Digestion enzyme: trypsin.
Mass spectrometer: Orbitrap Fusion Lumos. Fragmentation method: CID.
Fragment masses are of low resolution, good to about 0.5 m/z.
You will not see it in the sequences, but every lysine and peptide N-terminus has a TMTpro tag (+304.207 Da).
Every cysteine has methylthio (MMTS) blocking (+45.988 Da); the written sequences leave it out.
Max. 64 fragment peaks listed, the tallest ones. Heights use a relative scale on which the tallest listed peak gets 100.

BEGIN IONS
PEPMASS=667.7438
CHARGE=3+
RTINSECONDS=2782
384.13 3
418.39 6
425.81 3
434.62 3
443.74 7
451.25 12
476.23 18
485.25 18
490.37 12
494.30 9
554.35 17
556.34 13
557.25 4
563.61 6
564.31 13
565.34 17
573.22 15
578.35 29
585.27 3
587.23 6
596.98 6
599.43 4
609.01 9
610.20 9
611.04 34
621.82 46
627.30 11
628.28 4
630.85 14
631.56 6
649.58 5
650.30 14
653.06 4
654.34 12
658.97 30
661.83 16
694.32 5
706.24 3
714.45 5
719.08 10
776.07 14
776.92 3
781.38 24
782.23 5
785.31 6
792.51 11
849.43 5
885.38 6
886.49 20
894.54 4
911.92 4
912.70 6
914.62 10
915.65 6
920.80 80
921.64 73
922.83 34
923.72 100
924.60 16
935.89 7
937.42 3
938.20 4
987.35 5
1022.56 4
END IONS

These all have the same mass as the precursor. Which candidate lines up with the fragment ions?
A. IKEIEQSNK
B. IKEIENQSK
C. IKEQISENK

Choice C (IKEQISENK). The b and y ion matches total 10 for A, 8 for B and 15 for C.

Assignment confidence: 0.99
Peaks accounted for: 418.39 [b1]; 451.25 [y1]; 490.37 [b3²⁺]; 554.35 [b4²⁺]; 565.34 [y2]; 611.04 [b5²⁺]; 654.34 [b6²⁺]; 661.83 [precursor-H2O³⁺]; 694.32 [y3]; 719.08 [b7²⁺]; 776.07 [b8²⁺]; 781.38 [y4]; 782.23 [y4+i]; 792.51 [y8²⁺]; 894.54 [y5]; 1022.56 [y6]